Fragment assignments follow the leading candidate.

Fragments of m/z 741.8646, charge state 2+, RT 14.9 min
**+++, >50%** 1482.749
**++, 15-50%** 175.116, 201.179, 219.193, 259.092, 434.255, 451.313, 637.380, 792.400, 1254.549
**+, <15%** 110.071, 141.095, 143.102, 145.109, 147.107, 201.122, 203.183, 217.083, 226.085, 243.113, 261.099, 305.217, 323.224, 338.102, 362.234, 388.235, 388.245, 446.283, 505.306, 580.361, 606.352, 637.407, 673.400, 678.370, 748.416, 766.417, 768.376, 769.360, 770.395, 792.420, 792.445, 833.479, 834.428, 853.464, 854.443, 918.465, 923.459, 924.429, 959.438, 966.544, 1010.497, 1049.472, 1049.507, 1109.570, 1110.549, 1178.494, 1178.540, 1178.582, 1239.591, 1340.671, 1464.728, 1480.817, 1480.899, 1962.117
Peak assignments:
ion	m/z
y1+	175.12
y8+	918.47
y9+	1049.51
b1+	434.26
parent+	1482.75
Top candidate: (+304.21)-EMEEEATALR (highly likely)
Modified residues: an iTRAQ 8-plex tag on the N-terminus
Elemental formula: C54[13C]7H103N16[15N]O23S
Calculated mass: 1481.7339 Da
Error: -13.0 ppm
Matched intensity: 23%
Bond coverage: 3 of 9
Measured neutral mass: 1481.715 Da

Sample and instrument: Taxonomy: Arachis hypogaea. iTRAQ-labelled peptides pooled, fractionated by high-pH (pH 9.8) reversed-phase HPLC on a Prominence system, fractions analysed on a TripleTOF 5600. Sample details: run type: fraction series; material: shell; extract: high-pH reversed-phase peptide fraction; itraq channels: mixed treatment conditions. The protease here was trypsin. Mass spectrometer used: TripleTOF 5600.